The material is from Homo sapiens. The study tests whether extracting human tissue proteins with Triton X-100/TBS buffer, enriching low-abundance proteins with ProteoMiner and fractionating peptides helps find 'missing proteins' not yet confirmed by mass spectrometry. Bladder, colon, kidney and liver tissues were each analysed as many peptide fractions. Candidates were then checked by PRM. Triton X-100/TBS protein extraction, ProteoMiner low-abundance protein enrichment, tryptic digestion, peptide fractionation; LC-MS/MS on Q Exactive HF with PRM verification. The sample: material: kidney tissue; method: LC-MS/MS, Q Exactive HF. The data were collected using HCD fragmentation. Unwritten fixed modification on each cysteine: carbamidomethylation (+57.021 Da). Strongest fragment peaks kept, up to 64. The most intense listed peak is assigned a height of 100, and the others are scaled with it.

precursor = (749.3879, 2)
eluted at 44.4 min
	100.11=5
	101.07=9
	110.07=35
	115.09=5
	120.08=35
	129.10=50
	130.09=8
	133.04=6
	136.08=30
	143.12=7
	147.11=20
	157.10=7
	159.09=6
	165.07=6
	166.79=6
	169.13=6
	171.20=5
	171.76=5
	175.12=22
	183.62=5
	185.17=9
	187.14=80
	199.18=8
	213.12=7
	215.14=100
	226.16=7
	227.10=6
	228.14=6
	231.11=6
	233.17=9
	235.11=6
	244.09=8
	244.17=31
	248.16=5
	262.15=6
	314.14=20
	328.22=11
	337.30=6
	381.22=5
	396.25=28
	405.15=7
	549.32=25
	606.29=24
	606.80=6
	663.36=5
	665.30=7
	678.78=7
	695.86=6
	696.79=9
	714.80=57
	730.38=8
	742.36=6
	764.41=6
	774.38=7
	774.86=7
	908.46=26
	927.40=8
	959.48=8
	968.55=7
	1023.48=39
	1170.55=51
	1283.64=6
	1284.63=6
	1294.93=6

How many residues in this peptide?
Residue count: 14.

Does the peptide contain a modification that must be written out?
No modification to report.

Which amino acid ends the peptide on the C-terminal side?
It is lysine (K).

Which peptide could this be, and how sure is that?
TLIFDGSTNPAHPK
How sure: secure, 99%

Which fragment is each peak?
mz,ion
147.11,y1
244.17,y2
381.22,y3
549.32,y5
663.36,y6
764.41,y7
908.46,y9
1023.48,y10
1170.55,y11
1283.64,y12
215.14,b2
328.22,b3
129.10,y1-18
130.09,y1-17
226.16,y2-18
187.14,a2
110.07,Imm-H
120.08,Imm-F
1284.63,y12 iso1

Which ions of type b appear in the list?
b2 and b3.